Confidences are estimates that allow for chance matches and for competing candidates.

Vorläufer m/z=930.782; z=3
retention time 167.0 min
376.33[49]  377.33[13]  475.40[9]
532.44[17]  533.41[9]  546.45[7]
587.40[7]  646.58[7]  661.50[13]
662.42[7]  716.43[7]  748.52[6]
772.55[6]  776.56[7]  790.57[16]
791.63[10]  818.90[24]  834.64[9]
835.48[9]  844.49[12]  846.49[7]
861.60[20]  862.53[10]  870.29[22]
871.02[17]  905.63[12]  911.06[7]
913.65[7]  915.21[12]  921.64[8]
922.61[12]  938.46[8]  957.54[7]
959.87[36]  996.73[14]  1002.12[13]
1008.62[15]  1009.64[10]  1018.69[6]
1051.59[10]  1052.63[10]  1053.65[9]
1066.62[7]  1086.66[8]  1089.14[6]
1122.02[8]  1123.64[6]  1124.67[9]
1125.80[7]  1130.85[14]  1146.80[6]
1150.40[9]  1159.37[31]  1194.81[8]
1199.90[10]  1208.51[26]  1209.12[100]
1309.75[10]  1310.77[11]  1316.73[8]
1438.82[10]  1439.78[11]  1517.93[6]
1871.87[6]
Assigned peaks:
y1 +K[TMT6plex] 376.33
y2 +V 475.40
y3 +G 532.44
y4 +E 661.50
y5 +E 790.57
y6 +M 921.64
y7 +M 1052.63
b6 861.60
b7 +F 1008.62
b10 +DSV 1309.75
b11 +E 1438.82
b15^2 870.29
b21^2 1208.51
y5-H2O 772.55
b6-NH3 844.49
y14^2 or b14^2 834.64
y1 isotope 377.33
y4 isotope 662.42
y5 isotope 791.63
b6 isotope 862.53
b7 isotope 1009.64
ID: [TMT6plex]-NSESTLFDSVEGDGAMMEEGVK[TMT6plex] - 0.99
Mods: a TMT 6/10/11-plex tag on the N-terminus and a TMT 6/10/11-plex tag on K22
Cleavages seen: 11 of 21
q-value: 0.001
From protein: Transcription termination factor 1 (TTF1, Q15361)
Measured neutral mass: 2789.324 Da
Residues whose order the peaks leave open: N1-L6, D8-V10, G12-A15

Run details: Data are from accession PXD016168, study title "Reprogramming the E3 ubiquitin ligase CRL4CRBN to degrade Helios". The specimen is from Homo sapiens. Experimental condition: run type: fraction series; strain: Jurkat; material: cells; health: T-cell acute lymphoblastic leukemia cell line; time: 4 hours; tmt channels: vehicle (DMSO) x3, ALV1 1 µM, ALV2 1 µM; fraction: 16. Protease for the digest: trypsin. Measured on Orbitrap Fusion Lumos (CID). Fragments were measured at unit resolution, so match them within 0.5 m/z.